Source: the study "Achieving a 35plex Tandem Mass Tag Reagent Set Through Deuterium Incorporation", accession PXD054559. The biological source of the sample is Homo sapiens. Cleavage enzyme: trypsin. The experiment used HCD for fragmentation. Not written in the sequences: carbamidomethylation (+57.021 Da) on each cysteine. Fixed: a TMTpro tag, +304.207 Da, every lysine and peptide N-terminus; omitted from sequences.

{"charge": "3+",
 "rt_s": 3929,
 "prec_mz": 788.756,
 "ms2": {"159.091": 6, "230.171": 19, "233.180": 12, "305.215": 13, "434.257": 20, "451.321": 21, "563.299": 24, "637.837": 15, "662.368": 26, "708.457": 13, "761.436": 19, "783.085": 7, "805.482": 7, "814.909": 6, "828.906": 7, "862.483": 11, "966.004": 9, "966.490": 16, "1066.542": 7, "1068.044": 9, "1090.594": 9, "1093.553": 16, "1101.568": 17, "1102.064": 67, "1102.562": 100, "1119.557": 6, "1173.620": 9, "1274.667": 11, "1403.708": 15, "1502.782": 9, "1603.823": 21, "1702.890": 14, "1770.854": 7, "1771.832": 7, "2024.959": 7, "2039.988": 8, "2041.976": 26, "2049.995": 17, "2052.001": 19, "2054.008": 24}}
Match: EEVVTVETWQEGSLK with a sodium ion in place of a proton (+21.982 Da); the site is not settled
Certainty: high
Alternatives: nothing close
Precursor neutral mass: 2363.246 Da
Fragment matches:
Imm-W: 159.09
whole tag: 305.22
b1+: 434.26
y1+: 451.32
b2+: 563.30
y8++: 637.84
b3+: 662.37
y4+: 708.46
b4+: 761.44
parent-NH3+++: 783.09
b5+: 862.48
y14++: 966.00
b7+: 1090.59
y7+: 1173.62
y8+: 1274.67
y9+: 1403.71
y10+: 1502.78
y11+: 1603.82
y12+: 1702.89